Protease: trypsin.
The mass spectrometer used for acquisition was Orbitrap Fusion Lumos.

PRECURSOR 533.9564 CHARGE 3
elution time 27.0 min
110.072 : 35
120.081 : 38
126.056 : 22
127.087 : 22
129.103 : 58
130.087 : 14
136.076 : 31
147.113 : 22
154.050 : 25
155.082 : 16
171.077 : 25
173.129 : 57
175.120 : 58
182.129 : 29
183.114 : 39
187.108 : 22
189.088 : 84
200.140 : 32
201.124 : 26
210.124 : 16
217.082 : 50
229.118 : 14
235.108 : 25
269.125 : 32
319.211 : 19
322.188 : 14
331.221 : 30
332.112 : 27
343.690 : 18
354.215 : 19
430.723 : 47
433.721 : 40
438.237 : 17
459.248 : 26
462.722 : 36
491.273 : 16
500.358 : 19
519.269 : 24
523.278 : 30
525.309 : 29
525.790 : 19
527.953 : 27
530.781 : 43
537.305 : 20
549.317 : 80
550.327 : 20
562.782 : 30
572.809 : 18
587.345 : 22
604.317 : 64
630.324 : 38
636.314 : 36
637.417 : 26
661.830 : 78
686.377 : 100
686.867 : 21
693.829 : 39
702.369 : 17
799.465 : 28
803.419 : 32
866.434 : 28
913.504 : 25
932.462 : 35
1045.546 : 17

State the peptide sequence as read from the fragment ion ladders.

The precursor ion at m/z 533.9564 carries charge 3+, so its neutral mass is 1598.847 Da.

The y-ion series, read from the C-terminus, with a start of 19.018 (water plus a proton):
y1 175.120: +156.102 = R
y2 322.188: +147.068 = F
y3 459.248: +137.060 = H
y4 587.345: +128.097 = K
y5 702.369: +115.024 = D
y6 803.419: +101.050 = T
y7 932.462: +129.043 = E
y8 1045.546: +113.084 = L/I
Step from the last y ion to MH+: 554.31 = an open gap

From these steps alone: (554.31 Da)LETDKHFR. Mass does not tell L from I, so L stands for either.

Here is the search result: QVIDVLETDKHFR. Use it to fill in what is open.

QVIDV accounts for the 554.31 gap (calc. 554.306).
Peptide mass: 1598.842 Da (calculated).

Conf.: 0.99
Marked peaks: 110.072: imm. H, 120.081: imm. F, 175.120: y1, 200.140: a2, 210.124: b2-H2O, 322.188: y2, 438.237: b4-H2O, 459.248: y3, 491.273: y12+++, 523.278: y8++, 527.953: precursor-H2O+++, 537.305: b5-H2O, 572.809: y9++, 587.345: y4, 630.324: y10++, 686.867: y11++, 702.369: y5, 803.419: y6, 932.462: y7, 1045.546: y8